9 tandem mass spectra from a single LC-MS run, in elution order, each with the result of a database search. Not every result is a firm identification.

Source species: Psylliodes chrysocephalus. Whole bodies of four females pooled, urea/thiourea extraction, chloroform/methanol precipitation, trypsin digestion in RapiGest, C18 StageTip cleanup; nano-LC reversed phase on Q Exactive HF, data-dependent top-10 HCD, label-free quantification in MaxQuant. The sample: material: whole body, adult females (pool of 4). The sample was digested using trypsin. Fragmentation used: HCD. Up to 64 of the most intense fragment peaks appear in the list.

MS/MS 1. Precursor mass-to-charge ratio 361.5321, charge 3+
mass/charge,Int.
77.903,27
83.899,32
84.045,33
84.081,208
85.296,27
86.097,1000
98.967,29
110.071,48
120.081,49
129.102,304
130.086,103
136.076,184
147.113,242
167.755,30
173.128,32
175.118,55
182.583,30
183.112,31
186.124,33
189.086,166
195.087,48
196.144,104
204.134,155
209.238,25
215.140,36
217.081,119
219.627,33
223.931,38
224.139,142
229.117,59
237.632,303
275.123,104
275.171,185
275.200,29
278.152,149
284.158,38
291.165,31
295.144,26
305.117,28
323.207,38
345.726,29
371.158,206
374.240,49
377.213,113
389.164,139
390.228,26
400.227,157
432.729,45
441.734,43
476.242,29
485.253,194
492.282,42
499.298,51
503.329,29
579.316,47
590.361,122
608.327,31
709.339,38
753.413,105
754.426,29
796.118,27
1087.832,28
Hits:
- LSEYSSLRK: strong
Mods: none
Bond coverage: 6 of 8
Neutral mass: 1081.574 Da
Annotated peaks: 86.097 imm(L/I), 129.102 y1-H2O, 147.113 y1, 84.081 imm(K-NH3), 485.253 y8^2, 136.076 imm(Y), 590.361 y5, 377.213 y6^2, 753.413 y6, 130.086 y1-NH3, 432.729 y7-H2O^2, 441.734 y7^2, 84.045 imm(E-H2O), 173.128 a2, 183.112 b2-H2O, 476.242 y8-H2O^2, 503.329 y4

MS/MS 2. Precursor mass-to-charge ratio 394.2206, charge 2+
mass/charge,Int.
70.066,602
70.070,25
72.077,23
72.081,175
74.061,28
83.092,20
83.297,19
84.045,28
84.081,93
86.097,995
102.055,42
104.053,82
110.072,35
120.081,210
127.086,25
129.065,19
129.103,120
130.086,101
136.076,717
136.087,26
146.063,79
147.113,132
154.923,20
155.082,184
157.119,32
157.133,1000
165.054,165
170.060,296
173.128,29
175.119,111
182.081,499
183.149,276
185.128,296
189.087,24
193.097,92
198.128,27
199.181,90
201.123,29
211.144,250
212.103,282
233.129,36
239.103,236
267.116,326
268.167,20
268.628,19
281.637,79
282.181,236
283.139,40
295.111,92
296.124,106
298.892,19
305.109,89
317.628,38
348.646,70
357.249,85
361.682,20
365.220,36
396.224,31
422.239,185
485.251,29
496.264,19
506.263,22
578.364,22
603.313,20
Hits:
- ALPLPGGY: strong
Mods: none
Bond coverage: 5 of 7
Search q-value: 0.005
Neutral mass: 786.427 Da
Annotated peaks: 157.133 a2, 86.097 imm(L/I), 136.076 imm(Y), 70.066 imm(P), 182.081 y1, 185.128 b2, 212.103 int PGG, 183.149 int LP-CO, 211.144 int LP, 239.103 y2, 282.181 b3, 422.239 int PLPGG, 155.082 int PG, 296.124 y3, 365.220 int PLPG, 127.086 int PG-CO, 506.263 y5, 603.313 y6, 268.167 int LPG

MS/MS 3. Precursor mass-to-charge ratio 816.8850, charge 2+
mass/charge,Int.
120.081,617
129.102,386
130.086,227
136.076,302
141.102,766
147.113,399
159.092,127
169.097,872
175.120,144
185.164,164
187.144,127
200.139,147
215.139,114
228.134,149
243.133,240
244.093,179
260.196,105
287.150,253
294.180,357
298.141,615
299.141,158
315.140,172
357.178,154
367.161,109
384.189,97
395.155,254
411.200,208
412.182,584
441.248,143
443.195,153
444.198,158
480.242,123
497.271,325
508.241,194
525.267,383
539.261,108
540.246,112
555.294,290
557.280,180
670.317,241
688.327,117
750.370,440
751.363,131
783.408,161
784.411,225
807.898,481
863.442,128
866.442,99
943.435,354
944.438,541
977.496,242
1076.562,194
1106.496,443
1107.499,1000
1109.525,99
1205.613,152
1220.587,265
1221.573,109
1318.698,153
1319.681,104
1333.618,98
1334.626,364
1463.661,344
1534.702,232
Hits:
- PAENLYC(cam)LDNFFK selected as M+2: very strong
Mods: carbamidomethylation on C7
Bond coverage: 11 of 12
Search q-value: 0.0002
Neutral mass: 1631.755 Da (M+2 peak)
Annotated peaks: 1107.499 y8 13C, 169.097 b2, 141.102 a2, 120.081 imm(F), 298.141 b3, 412.182 b4, 944.438 y7 13C, 1106.496 y8, 147.113 y1, 129.102 y1-H2O, 525.267 b5, 1334.626 y10 13C, 294.180 y2, 943.435 y7, 497.271 a5, 136.076 imm(Y), 555.294 y4, 395.155 b4-NH3, 670.317 y5, 130.086 y1-NH3, 784.411 y6 13C, 508.241 b5-NH3, 244.093 int EN, 783.408 y6, 357.178 int ENL, 228.134 int NL, 200.139 int NL-CO, 441.248 y3, 688.327 b6, 1333.618 y10, 384.189 a4

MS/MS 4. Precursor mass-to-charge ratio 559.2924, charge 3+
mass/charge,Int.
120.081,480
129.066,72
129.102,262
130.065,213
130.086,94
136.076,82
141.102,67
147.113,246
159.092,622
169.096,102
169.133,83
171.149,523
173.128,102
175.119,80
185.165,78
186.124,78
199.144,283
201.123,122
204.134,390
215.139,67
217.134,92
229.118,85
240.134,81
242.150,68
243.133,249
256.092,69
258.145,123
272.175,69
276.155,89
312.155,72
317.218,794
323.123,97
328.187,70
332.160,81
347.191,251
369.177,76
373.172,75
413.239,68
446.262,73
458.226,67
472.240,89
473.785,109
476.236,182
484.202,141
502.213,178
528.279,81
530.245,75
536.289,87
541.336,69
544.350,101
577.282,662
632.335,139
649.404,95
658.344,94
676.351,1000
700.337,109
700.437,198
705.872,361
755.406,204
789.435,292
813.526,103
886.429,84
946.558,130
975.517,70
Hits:
- VVEGSLDWLVTEAEK selected as M+1: very strong
Mods: none
Bond coverage: 11 of 14
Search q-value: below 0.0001
Neutral mass: 1674.855 Da (M+1 peak)
Annotated peaks: 676.351 y6, 577.282 y5, 159.092 imm(W), 171.149 a2, 789.435 y7, 199.144 b2, 129.102 y1-H2O, 347.191 y3, 147.113 y1, 476.236 y4, 258.145 y2-H2O, 201.123 int SL, 173.128 int SL-CO, 658.344 y6-H2O, 130.086 y1-NH3, 472.240 b5, 276.155 y2, 229.118 int VE, 886.429 b8, 528.279 int LDWL, 373.172 int VEGS, 328.187 b3, 975.517 y8, 458.226 y4-H2O

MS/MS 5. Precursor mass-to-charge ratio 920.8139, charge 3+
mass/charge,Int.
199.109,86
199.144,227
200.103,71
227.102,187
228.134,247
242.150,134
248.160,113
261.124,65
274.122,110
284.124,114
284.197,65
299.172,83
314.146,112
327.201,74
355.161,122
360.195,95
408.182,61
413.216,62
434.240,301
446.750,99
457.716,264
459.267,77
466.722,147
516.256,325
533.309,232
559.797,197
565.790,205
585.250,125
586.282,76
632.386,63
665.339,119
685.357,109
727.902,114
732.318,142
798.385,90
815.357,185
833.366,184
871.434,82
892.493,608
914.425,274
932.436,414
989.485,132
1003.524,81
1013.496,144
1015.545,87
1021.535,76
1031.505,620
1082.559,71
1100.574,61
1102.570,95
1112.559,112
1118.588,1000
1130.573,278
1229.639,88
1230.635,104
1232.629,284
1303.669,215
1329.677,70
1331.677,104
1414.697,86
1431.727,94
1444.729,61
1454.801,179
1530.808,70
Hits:
- VVPGEATEFTVVVQANPEPYVVWTK selected as M+1: very strong
Mods: none
Bond coverage: 13 of 24
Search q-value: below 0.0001
Neutral mass: 2759.420 Da (M+1 peak)
Annotated peaks: 1118.588 y9, 1031.505 b10, 892.493 y7, 434.240 y3, 1232.629 y10, 1130.573 b11, 228.134 int VQ, 533.309 y4, 199.144 b2, 1303.669 y11, 559.797 y9^2, 227.102 int PE, 1013.496 b10-H2O, 585.250 int PGEATE, 355.161 int PGEA, 284.124 int PGE, 248.160 y2, 1112.559 b11-H2O, 314.146 int QAN, 685.357 int PEPYVV, 1230.635 b12 13C, 446.750 y7^2, 1102.570 a11, 1431.727 y12, 1229.639 b12, 199.109 int PE-CO, 1414.697 y12-NH3, 299.172 int VQA, 1003.524 y8-H2O, 1021.535 y8, 327.201 int VVQ, 200.103 int QA, 1530.808 y13, 261.124 int PY, 413.216 int VQAN, 1100.574 y9-H2O

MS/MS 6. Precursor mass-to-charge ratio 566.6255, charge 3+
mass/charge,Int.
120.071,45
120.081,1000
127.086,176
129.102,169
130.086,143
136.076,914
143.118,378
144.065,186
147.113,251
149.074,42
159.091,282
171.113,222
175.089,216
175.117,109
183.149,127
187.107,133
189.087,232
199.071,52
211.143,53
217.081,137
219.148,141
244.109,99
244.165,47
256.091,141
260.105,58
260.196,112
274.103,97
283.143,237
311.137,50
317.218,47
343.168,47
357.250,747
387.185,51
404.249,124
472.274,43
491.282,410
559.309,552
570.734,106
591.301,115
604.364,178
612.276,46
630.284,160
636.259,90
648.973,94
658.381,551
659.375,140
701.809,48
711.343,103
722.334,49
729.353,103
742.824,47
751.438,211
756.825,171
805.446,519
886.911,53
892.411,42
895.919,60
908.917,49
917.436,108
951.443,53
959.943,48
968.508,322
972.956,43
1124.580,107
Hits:
- DTGLWGVYFVSDPLK selected as M+1: very strong
Mods: none
Bond coverage: 13 of 14
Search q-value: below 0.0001
Neutral mass: 1696.855 Da (M+1 peak)
Annotated peaks: 120.081 imm(F), 136.076 imm(Y), 357.250 y3, 559.309 y5, 658.381 y6, 805.446 y7, 143.118 int GL-CO, 968.508 y8, 159.091 imm(W), 147.113 y1, 283.143 int YF-CO, 189.087 a2, 171.113 int GL, 129.102 y1-H2O, 630.284 b6, 130.086 y1-NH3, 256.091 b3-H2O, 217.081 b2, 187.107 int VS, 183.149 int PL-CO, 260.196 y2, 1124.580 y10, 711.343 b7-H2O, 729.353 b7, 244.109 int WG, 274.103 b3, 211.143 int PL, 199.071 b2-H2O, 387.185 b4, 311.137 int YF, 612.276 b6-H2O, 472.274 y4, 892.411 b8

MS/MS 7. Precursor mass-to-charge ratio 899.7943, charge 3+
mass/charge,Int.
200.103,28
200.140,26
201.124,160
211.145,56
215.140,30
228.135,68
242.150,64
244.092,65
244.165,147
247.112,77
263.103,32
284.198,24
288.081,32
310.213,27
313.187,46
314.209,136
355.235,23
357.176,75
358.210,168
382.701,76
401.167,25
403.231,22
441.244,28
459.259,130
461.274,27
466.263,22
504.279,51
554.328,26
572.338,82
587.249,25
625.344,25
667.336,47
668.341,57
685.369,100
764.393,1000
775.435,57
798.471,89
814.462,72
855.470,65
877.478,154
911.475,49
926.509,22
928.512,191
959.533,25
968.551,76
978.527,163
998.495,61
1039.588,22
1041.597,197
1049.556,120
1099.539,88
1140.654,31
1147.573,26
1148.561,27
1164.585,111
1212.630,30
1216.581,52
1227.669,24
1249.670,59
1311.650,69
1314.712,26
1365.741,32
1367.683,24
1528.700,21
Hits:
- SLLFSNLN(deam)EESFSSVLNEILTNPK selected as M+1: moderate
- SLLFSNLNEESFSSVLNEILTNPK selected as M+2: very weak
The extra dalton could be deamidation or an isotope peak.
Neutral mass: 2696.361 Da (M+1 peak)
Annotated peaks (best match): 1041.597 y9, 928.512 y8, 358.210 y3, 201.124 b2, 244.165 y2, 314.209 b3, 459.259 y4, 572.338 y5, 357.176 int LNE, 814.462 y7, 775.435 b7, 911.475 y8-NH3, 1140.654 y10, 441.244 y4-H2O, 461.274 b4, 1148.561 b10, 1314.712 y12, 554.328 y5-H2O

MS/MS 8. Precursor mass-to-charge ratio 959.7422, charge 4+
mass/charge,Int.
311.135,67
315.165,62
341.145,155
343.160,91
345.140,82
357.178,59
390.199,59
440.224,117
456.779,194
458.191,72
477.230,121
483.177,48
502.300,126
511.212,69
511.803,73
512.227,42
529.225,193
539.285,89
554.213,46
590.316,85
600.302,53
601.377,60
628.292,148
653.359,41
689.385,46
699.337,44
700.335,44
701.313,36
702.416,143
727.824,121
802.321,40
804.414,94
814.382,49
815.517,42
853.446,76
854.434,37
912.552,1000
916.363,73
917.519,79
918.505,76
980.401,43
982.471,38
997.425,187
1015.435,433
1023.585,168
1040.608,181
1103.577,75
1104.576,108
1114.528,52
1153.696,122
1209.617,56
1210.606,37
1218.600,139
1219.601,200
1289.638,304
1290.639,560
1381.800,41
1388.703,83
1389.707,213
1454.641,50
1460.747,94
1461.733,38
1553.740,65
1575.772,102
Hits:
- EAQGDATENVPENVVSNIENLTQDLLQPLTVNQIK selected as M+2: moderate
Neutral mass: 3834.940 Da (M+2 peak)
Annotated peaks: 912.552 y8, 1015.435 b10, 456.779 y8^2, 997.425 b10-H2O, 1040.608 y9, 1023.585 y9-NH3, 341.145 int PEN, 702.416 y6, 502.300 y4, 1153.696 y10, 343.160 int ENV, 539.285 int PENVV, 345.140 int TEN, 916.363 b9, 511.803 y9-H2O^2, 311.135 b3-H2O, 315.165 int SNI, 357.178 int NIE, 1454.641 b14, 653.359 int PLTVNQ, 1381.800 y12, 802.321 b8

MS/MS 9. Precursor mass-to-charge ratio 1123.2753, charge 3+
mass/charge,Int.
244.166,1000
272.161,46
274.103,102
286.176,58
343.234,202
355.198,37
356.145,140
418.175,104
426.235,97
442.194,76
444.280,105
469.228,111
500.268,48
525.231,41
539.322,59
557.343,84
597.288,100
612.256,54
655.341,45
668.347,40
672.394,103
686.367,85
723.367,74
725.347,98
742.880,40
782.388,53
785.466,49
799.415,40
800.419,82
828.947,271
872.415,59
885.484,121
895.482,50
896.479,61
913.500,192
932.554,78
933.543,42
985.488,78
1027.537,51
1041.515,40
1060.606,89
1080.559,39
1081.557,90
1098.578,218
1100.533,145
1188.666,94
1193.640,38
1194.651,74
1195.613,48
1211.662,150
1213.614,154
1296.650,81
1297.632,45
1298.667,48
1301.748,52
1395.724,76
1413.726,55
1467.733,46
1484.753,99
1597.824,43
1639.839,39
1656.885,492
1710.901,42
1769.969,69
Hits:
- SALTALENINAISEGILPEELQQFLDITVPK selected as M+1: very strong
Mods: none
Bond coverage: 18 of 30
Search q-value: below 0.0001
Neutral mass: 3366.804 Da (M+1 peak)
Annotated peaks: 244.166 y2, 1656.885 y14, 828.947 y14^2, 1098.578 b11, 343.234 y3, 913.500 b9, 1211.662 b12, 356.145 int PEE, 885.484 y15^2, 469.228 int LPEE, 444.280 y4, 672.394 y6, 274.103 int SEG, 597.288 int PEELQ, 1484.753 b15, 725.347 int PEELQQ, 426.235 b5-H2O, 1188.666 y10, 1081.557 b11-NH3, 1060.606 y9, 686.367 b7, 800.419 b8, 932.554 y8, 1194.651 b12-NH3, 1769.969 y15, 896.479 b9-NH3, 539.322 b6-H2O, 286.176 int ALT, 1301.748 y11, 1027.537 b10, 895.482 b9-H2O, 272.161 b3, 1467.733 b15-NH3, 1080.559 b11-H2O, 1639.839 y14-NH3, 1193.640 b12-H2O, 355.198 b4-H2O